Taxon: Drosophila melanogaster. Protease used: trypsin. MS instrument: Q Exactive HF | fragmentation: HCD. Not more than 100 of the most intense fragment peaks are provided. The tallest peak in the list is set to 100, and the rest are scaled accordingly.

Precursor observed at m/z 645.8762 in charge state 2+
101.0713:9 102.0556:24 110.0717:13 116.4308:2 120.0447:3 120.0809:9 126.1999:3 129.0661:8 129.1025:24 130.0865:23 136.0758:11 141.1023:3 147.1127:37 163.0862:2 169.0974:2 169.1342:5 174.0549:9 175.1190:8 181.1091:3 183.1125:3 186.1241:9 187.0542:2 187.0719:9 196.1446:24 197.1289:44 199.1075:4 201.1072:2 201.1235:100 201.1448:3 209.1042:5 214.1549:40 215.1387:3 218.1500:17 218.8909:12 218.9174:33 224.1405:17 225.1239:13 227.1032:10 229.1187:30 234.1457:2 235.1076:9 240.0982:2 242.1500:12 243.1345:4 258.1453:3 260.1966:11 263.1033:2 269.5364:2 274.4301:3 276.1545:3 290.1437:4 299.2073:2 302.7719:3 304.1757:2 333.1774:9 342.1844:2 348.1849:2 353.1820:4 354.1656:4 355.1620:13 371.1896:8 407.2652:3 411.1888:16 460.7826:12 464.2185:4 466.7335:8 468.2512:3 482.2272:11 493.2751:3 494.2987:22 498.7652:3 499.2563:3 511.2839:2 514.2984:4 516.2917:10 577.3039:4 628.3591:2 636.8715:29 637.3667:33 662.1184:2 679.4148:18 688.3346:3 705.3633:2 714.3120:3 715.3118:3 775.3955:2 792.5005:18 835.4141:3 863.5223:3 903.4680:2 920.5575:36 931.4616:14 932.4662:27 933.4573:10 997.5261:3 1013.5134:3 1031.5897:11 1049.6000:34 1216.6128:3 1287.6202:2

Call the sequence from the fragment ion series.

The uncharged mass of the precursor at m/z 645.8762 (2+) is 1289.738 Da.

y ions: C-terminus first, starting mass water plus a proton (19.018):
y1 147.1127: +128.0949 = K
y2 260.1966: +113.0839 = L/I
y3 407.2652: +147.0686 = F
y4 494.2987: +87.0335 = S
y5 679.4148: +185.1161 = K(+57.02)
y6 792.5005: +113.0857 = L/I
y 920.5575: +128.0570 = a gap (could be Q, or A + G, in either order)
y 1049.6000: +129.0425 = E
Subtracting the last y ion from MH+: 241.15 = a gap (could be L/I + Q, in either order)

b ions in order from the N-terminus, measured from a proton (1.007):
b2 242.1500: +241.1427 = a gap (could be L/I + Q, in either order)
b3 371.1896: +129.0396 = E
b 499.2563: +128.0667 = a gap (could be Q, or A + G, in either order)

These steps get as far as (241.1427 Da)E(128.0667 Da)LK(cam)SFLK, leaving the gaps open. Read L as L or I.

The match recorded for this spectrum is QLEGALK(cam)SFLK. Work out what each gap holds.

Gap 241.1427 -> QL (241.143)
Gap 128.0667 -> GA (128.059)
Whole peptide: calculated 1289.734 Da, measured 1289.738.

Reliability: fairly high, 90%
Annotation:
101.0713	a1
102.0556	imm E
120.0809	imm F
129.0661	internal GA
129.1025	y1-H2O
130.0865	y1-NH3
147.1127	y1
187.0719	internal EG
214.1549	a2
215.1387	internal LE-CO
224.1405	b2-H2O
225.1239	b2-NH3
235.1076	internal SF
242.1500	b2
243.1345	internal LE
260.1966	y2
299.2073	internal LK(cam)
353.1820	b3-H2O
354.1656	b3-NH3
371.1896	b3
407.2652	y3
411.1888	b4-NH3
460.7826	y8 2+
482.2272	b5-NH3
494.2987	y4
499.2563	b5
636.8715	precursor-H2O 2+
637.3667	precursor-NH3 2+
679.4148	y5
792.5005	y6
920.5575	y8
1031.5897	y9-H2O
1049.6000	y9